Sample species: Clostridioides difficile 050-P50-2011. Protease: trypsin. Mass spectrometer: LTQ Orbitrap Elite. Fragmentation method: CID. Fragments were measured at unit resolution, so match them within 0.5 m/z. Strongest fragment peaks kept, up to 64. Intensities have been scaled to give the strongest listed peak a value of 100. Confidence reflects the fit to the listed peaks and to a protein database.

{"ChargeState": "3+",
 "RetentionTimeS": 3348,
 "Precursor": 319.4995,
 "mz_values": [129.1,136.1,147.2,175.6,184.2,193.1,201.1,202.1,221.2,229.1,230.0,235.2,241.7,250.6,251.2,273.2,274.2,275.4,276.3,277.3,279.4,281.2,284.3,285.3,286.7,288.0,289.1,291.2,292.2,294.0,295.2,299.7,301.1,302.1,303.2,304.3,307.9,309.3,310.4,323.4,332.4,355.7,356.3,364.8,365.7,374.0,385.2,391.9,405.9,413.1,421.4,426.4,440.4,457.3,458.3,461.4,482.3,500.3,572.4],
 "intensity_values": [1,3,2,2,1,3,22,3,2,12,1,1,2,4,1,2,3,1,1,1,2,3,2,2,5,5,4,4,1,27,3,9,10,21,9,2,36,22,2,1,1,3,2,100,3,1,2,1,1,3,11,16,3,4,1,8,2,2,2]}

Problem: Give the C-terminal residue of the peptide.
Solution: Lysine, i.e. K.

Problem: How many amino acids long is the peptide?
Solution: It contains 7 residues.

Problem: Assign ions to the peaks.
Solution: y2 = 294.0; y3 = 457.3; y4 = 572.4; y4++ = 286.7; y5++ = 364.8; y6++ = 421.4; b2 = 229.1; b4++ = 250.6; b4-H2O = 482.3; a2 = 201.1; immonium Y = 136.1; y3 isotope = 458.3

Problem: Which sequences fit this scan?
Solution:
1. DLRDYFK 0.99

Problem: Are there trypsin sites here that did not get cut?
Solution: missed=1; after R3.

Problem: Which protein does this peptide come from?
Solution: Calcium-binding adhesion protein (SAMEA1402399_00753, A0AB74Q8X4), residues 1430 to 1436 (not unique: other genes encoding it, 6).

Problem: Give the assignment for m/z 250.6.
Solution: m/z 250.6 is identified as b4++, representing the first 4 residues (DLRD), charge 2+.